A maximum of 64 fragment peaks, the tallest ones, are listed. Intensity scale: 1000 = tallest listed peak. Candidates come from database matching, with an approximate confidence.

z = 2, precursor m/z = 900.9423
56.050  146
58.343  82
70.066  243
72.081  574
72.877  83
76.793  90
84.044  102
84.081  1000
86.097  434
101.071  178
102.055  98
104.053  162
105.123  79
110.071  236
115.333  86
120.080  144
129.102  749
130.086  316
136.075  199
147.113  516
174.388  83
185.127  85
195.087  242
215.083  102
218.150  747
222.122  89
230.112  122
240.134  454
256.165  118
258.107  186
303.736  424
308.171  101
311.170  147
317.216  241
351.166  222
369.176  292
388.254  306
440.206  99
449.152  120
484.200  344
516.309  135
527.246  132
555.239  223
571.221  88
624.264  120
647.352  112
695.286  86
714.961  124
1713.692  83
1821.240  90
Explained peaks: immonium V (72.081), a1 (84.044), immonium K-NH3 (84.081), immonium L/I (86.097), immonium Q (101.071), immonium E (102.055), immonium M (104.053), y1-H2O (129.102), y1-NH3 (130.086), y1 (147.113), internal-AI (185.127), y2 (218.150), b2-H2O (222.122), internal-ASA (230.112), b2 (240.134), internal-AAI (256.165), internal-QE (258.107), y3 (317.216), b3-H2O (351.166), b3 (369.176), y4 (388.254), b9-H2O++ (440.206), b4 (484.200), y5 (516.309), a5 (527.246), b5 (555.239), b6-H2O (624.264), y6 (647.352), b7-H2O (695.286)
Proposed peptide: (-17.03)-QKEDASAAIQEMQAVAK (confidence 99%)
Modified residues: cyclisation to pyroglutamate on the N-terminus; Molecular formula: C75H125N21O28S; Monoisotopic mass: 1799.8724 Da; Error: -1.3 ppm; Matched intensity: 73%; Bond coverage: 10 of 16; Protein match: Serine--tRNA ligase (serS, A0A3F3H1T6); Location: 65-81; Protein's organism: Fructobacillus tropaeoli

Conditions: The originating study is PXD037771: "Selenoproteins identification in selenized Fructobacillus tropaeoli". Species of origin: Fructobacillus tropaeoli. Proteins were cut into peptides with trypsin. Fragmentation by HCD; spectra measured on Q Exactive HF.